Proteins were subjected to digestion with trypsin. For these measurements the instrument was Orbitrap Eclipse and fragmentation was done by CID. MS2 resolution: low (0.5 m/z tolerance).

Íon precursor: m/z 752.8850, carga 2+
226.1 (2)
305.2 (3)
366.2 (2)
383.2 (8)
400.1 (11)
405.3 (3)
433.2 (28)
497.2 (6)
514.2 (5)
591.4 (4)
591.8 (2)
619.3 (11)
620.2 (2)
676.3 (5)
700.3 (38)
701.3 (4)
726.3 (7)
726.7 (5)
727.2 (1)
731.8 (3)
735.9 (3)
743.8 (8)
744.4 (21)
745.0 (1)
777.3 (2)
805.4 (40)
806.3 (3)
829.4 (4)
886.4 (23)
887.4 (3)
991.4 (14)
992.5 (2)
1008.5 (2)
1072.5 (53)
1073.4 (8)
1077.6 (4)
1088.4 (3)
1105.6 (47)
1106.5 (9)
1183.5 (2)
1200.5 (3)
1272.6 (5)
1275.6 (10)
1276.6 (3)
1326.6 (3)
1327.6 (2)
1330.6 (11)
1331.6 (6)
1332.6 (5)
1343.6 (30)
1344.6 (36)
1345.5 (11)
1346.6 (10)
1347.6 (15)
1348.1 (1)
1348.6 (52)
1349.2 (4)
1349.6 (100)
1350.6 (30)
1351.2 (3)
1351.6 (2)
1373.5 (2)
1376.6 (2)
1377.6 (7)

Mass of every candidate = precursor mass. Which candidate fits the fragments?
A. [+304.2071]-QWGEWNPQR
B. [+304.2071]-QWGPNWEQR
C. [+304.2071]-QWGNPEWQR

Best fit: A
b and y ions matched in the spectrum: 13 for A, 9 for B and 8 for C.

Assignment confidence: confident
Peaks accounted for:
- 383.2: y3-NH3
- 400.1: y3
- 405.3: a1
- 433.2: b1
- 497.2: y4-NH3
- 514.2: y4
- 591.4: a2
- 619.3: b2
- 620.2: b2 M+1
- 676.3: b3
- 700.3: y5
- 701.3: y5 M+1
- 743.8: p-H2O^2+
- 805.4: b4
- 806.3: b4 M+1
- 829.4: y6
- 886.4: y7
- 887.4: y7 M+1
- 991.4: b5
- 992.5: b5 M+1
- 1072.5: y8
- 1073.4: y8 M+1
- 1077.6: a6
- 1088.4: b6-NH3
- 1105.6: b6
- 1106.5: b6 M+1
- 1330.6: b8
- 1331.6: b8 M+1